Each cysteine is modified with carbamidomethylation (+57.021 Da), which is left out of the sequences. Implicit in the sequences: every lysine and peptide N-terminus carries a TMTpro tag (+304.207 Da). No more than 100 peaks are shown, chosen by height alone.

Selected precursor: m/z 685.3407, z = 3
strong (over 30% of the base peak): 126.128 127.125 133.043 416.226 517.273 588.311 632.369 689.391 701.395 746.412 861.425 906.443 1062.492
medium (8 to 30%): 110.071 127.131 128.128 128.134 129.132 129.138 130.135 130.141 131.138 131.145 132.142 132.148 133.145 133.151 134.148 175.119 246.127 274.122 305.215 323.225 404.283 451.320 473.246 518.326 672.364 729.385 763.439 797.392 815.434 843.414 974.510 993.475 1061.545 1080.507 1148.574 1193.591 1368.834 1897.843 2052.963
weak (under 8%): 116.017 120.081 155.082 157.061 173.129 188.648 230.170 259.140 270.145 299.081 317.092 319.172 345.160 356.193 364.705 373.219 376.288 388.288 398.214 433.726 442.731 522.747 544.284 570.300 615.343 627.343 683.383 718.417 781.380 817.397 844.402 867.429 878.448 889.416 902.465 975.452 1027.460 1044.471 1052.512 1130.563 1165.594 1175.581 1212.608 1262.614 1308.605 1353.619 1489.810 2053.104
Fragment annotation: 175.12 y1+ | 319.17 y3+ | 416.23 y4+ | 517.27 y5+ | 259.14 y5++ | 588.31 y6+ | 701.40 y7+ | 861.43 y8+ | 974.51 y9+ | 1061.55 y10+ | 1148.57 y11+ | 1308.61 y12+ | 404.28 b1+ | 518.33 b2+ | 632.37 b3+ | 689.39 b4+ | 746.41 b5+ | 906.44 b6+ | 993.48 b7+ | 1080.51 b8+ | 1193.59 b9+ | 1353.62 b10+ | 398.21 y4-H2O+ | 570.30 y6-H2O+ | 683.38 y7-H2O+ | 843.41 y8-H2O+ | 844.40 y8-NH3+ | 1130.56 y11-H2O+ | 615.34 b3-NH3+ | 672.36 b4-NH3+ | 729.39 b5-NH3+ | 889.42 b6-NH3+ | 1062.49 b8-H2O+ | 1175.58 b9-H2O+ | 376.29 a1+ | 718.42 a5+ | 878.45 a6+ | 1052.51 a8+ | 1165.59 a9+ | 155.08 internal PG | 246.13 internal LC-CO | 270.15 internal ATP | 274.12 internal LC | 345.16 internal CLA | 133.04 C(cam) immonium | 305.22 cleaved tag | 126.13 reporter ion | 127.13 reporter ion | 127.13 reporter ion | 128.13 reporter ion | 128.13 reporter ion | 129.13 reporter ion | 129.14 reporter ion | 130.14 reporter ion | 130.14 reporter ion | 131.14 reporter ion | 131.15 reporter ion | 132.14 reporter ion | 132.15 reporter ion | 133.15 reporter ion | 133.15 reporter ion | 134.15 reporter ion
Candidates, best first:
1. VNNGGCSSLCLATPGSR | secure
Modifications: only the fixed ones
Molecular formula: C76[13C]7H141N25[15N]2O29S2
Precursor error: -0.1 ppm
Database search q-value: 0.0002
Protein match: Prolow-density lipoprotein receptor-related protein 1 (Lrp1, G3V928)
Protein positions: 810-826
Taxon: Rattus norvegicus

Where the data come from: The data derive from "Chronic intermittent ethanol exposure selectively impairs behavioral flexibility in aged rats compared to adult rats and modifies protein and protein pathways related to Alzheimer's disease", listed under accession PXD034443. The origin of the sample is Rattus norvegicus. The sample was digested using trypsin. Instrument used: Q Exactive HF.